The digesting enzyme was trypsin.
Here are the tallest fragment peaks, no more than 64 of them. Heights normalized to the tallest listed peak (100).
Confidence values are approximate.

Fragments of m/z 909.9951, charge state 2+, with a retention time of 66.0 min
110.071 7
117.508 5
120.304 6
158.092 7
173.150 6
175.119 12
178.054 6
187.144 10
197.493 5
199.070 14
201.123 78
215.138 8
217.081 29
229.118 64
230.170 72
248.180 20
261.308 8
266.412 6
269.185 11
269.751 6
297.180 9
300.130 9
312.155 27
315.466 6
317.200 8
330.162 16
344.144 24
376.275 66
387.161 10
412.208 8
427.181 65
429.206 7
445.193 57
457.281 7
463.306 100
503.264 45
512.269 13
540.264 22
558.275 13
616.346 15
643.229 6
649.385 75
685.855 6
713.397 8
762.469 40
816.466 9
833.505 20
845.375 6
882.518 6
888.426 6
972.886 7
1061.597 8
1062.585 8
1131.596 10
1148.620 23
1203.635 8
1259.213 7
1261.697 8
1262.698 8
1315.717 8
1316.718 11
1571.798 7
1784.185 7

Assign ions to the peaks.
187.144 internal TL-CO; 199.070 internal DT-H2O; 201.123 a2; 215.138 internal TL; 217.081 internal DT; 229.118 b2; 230.170 cleaved tag; 300.130 internal NNA; 312.155 internal IDT-H2O; 330.162 internal IDT; 344.144 b3; 376.275 y1; 387.161 internal SNNA; 427.181 b4-H2O; 429.206 internal ISNN; 445.193 b4; 463.306 y2; 540.264 b5-H2O; 558.275 b5; 649.385 y3; 762.469 y4; 833.505 y5; 1061.597 y7; 1131.596 y8-NH3; 1148.620 y8; 1261.697 y9; 1262.698 y9 isotope

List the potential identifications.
{"DIDTLISNNALWSK[+229.1629]": "99%"}

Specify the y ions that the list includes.
y1, y2, y3, y4, y5, y7, y8 and y9.

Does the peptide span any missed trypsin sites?
Zero missed sites.

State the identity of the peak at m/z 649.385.
The ion observed at m/z 649.385 is y3. It represents the last 3 residues (WSK), charge 1+.